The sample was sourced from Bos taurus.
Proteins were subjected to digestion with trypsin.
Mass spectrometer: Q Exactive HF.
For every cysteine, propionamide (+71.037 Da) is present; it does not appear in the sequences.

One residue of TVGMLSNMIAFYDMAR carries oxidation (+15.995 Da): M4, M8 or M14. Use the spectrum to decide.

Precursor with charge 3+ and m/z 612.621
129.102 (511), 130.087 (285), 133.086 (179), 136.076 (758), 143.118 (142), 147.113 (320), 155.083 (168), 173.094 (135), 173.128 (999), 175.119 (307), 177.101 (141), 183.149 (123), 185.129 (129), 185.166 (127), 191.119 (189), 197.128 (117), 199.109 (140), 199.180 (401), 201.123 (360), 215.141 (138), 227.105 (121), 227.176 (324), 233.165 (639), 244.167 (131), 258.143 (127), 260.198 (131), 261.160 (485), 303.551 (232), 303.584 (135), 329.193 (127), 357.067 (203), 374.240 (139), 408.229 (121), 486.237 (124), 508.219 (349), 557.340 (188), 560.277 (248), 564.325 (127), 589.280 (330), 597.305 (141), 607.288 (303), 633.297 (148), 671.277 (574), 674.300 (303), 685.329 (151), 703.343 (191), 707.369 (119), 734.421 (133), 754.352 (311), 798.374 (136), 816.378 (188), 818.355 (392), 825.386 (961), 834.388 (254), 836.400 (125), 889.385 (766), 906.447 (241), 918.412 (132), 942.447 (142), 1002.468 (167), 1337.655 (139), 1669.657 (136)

For y4 at 508.219, y5 at 671.277 and y7 at 889.385, M14 gives a match and placement on M8 gives none. The signal assigned to y4 at 508.219, y5 at 671.277 and y7 at 889.385 is compatible with M14 and not with M4. Site assignment: M14 (TVGMLSNMIAFYDM[Oxidation]AR).

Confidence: secure, 99%
Identified fragments: 175.119 is y1, 508.219 is y4, 671.277 is y5, 818.355 is y6, 889.385 is y7, 1002.468 is y8, 201.123 is b2, 258.143 is b3, 703.343 is b7, 834.388 is b8, 329.193 is y3-CH4SO, 754.352 is y6-CH4SO, 825.386 is y7-CH4SO, 685.329 is b7-H2O, 816.378 is b8-H2O, 173.128 is a2, 136.076 is Y immonium